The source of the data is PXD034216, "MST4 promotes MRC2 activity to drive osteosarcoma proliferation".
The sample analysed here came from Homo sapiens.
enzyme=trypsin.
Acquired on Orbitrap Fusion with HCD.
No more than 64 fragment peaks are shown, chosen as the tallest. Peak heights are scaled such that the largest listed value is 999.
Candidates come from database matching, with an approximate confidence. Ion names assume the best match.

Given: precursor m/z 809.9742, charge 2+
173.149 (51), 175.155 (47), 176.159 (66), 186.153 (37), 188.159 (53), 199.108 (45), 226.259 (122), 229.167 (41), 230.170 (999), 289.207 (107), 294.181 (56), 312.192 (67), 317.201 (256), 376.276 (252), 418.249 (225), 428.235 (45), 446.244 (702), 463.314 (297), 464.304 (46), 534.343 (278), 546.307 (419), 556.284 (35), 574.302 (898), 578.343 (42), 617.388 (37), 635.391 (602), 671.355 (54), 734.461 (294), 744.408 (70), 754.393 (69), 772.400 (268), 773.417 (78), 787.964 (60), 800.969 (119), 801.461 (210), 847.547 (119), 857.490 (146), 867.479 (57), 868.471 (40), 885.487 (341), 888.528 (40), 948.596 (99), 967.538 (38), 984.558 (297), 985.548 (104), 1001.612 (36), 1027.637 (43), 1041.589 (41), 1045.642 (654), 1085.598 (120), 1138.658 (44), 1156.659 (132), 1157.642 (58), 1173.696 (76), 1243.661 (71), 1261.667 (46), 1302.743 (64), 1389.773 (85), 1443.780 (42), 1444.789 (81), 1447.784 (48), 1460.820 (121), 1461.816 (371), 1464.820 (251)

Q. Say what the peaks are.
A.
ion	m/z
PT internal	199.108
tag ion	230.170
a(1)	289.207
PTL-H2O internal	294.181
PTL internal	312.192
b(1)	317.201
y(1)	376.276
a(2)	418.249
b(2)-H2O	428.235
b(2)	446.244
y(3)	534.343
a(3)	546.307
b(3)	574.302
y(9)-H2O++	578.343
y(4)-H2O	617.388
y(4)	635.391
b(4)	671.355
y(5)	734.461
a(5)	744.408
b(5)-H2O	754.393
b(5)	772.400
precursor-H2O++	800.969
precursor-NH3++	801.461
y(6)	847.547
a(6)	857.490
b(6)-H2O	867.479
b(6)	885.487
y(7)	948.596
b(7)-NH3	967.538
b(7)	984.558
y(8)-H2O	1027.637
y(8)	1045.642
b(8)	1085.598
y(9)	1173.696
b(10)	1243.661
y(10)	1302.743

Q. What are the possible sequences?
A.
1. [+229.1629]-SEQPTLVTASK[+229.1629] 99%

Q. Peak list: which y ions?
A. y1, y3, y4, y5, y6, y7, y8, y9 and y10.

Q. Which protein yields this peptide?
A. WD repeat-containing protein 75 (WDR75, Q8IWA0), residues 456 to 466.